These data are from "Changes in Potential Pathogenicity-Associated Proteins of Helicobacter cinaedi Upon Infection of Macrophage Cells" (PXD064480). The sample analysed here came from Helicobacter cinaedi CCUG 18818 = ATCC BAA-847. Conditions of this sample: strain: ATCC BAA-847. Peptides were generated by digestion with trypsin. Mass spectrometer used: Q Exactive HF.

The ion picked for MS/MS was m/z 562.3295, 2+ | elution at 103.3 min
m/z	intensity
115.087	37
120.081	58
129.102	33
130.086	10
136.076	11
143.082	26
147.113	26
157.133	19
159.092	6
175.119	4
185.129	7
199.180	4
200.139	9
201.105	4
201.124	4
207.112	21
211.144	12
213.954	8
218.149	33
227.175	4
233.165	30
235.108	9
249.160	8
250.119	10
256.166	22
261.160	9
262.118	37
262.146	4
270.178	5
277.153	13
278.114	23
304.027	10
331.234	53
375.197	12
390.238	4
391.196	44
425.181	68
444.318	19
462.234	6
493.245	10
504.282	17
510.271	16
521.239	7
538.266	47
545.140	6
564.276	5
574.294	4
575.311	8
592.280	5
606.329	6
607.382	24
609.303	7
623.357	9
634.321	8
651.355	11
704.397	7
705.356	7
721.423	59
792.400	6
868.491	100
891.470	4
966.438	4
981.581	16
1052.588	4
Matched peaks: [(147.113, "y1 +K"), (218.149, "y2 +A"), (331.234, "y3 +I"), (444.318, "y4 +I"), (607.382, "y5 +Y"), (721.423, "y6 +N"), (868.491, "y7 +F"), (981.581, "y8 +I"), (143.082, "b2 +AA"), (256.166, "b3 +I"), (129.102, "y1-H2O"), (130.086, "y1-NH3"), (200.139, "y2-H2O"), (201.124, "y2-NH3"), (704.397, "y6-NH3"), (115.087, "a2"), (157.133, "int. AI-CO"), (185.129, "int. AI"), (199.180, "int. II-CO"), (227.175, "int. II"), (233.165, "int. IF-CO"), (249.160, "int. YI-CO"), (250.119, "int. NY-CO"), (261.160, "int. IF"), (262.118, "int. FN"), (277.153, "int. YI"), (278.114, "int. NY"), (390.238, "int. YII"), (391.196, "int. NYI"), (425.181, "int. FNY"), (504.282, "int. NYII"), (538.266, "int. IFNY"), (120.081, "Imm-F"), (136.076, "Imm-Y")]
Candidate sequences:
1) AAIFNYIIAK [almost certain, 99%]
Modifications: none; Formula: C55H86N12O13; Calculated monoisotopic mass: 1122.6437 Da; Precursor error: +0.6 ppm; Explained intensity: 80%; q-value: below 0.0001; From protein: Glutamate--tRNA ligase (gltX, A0AAI8QG78); Taxon: Helicobacter cinaedi; Precursor neutral mass: 1122.644 Da; Order not shown by the fragments: none